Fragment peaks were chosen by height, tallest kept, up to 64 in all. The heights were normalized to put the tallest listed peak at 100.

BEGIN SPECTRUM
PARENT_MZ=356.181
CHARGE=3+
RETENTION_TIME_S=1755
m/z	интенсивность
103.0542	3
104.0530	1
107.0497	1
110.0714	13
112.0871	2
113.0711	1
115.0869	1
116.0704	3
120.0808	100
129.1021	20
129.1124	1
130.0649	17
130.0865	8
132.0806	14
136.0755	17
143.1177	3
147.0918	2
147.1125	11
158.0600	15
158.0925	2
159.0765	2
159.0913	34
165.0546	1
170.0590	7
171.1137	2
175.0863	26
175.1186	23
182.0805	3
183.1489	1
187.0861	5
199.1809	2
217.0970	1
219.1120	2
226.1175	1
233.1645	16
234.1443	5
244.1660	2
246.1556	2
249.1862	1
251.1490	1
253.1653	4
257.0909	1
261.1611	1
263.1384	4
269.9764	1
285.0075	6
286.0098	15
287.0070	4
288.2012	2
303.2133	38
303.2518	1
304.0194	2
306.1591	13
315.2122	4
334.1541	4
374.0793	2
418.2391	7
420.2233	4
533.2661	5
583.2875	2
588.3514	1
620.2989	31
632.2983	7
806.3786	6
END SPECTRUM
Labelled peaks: immonium R-NH3 112.0871; immonium F 120.0808; immonium R 129.1124; y1-NH3+ 158.0925; immonium W 159.0913; y1+ 175.1186; a2+ 233.1645; b2+ 261.1611; y2+ 303.2133; internal FW-CO 306.1591; internal FW 334.1541; y3+ 418.2391; y4+ 533.2661; y5+ 620.2989; y6+ 806.3786
Candidate: LFWSDDKR, probability 99%
Modifications: none | Chemical formula: C49H71N13O14 | Theoretical neutral mass: 1065.5243 Da | Share of listed intensity explained: 53% | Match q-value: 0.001 | From protein: FDX-ACB domain-containing protein (PCOR1329_LOCUS48550, A0ABN9ULJ9) | Measured neutral mass: 1065.521 Da

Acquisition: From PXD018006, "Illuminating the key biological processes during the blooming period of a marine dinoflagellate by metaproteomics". Organism of origin: Prorocentrum donghaiense. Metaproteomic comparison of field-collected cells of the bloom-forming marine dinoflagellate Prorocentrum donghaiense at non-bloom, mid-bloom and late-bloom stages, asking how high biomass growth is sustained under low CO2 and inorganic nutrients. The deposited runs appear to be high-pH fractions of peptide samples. Protein digestion was performed with trypsin. The peptide ions were fragmented by HCD; the mass spectrometer was Q Exactive HF.